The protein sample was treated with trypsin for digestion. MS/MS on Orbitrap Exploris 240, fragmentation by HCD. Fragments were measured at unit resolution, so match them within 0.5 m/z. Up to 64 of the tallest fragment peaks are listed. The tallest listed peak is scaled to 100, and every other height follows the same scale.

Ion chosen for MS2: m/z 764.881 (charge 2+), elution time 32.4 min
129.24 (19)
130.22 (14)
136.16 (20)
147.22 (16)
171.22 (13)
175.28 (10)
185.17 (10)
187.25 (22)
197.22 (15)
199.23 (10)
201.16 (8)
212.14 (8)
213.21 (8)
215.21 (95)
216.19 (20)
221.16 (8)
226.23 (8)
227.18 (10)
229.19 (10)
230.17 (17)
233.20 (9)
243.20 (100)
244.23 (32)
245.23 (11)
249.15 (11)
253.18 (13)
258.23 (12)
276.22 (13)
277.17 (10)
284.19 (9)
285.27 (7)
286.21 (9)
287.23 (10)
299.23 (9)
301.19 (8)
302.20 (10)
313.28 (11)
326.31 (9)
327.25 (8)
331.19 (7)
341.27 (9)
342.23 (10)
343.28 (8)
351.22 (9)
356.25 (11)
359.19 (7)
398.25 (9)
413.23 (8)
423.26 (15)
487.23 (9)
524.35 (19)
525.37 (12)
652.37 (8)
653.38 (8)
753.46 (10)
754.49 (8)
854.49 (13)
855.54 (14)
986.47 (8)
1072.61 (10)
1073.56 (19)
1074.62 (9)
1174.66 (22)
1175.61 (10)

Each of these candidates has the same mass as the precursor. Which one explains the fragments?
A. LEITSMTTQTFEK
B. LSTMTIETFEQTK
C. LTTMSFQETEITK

A.

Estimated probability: 0.99
Labelled peaks:
  129.24 y1-H2O
  147.22 y1
  215.21 a2
  243.20 b2
  258.23 y2-H2O
  276.22 y2
  356.25 b3
  423.26 y3
  524.35 y4
  652.37 y5
  753.46 y6
  854.49 y7
  1072.61 y9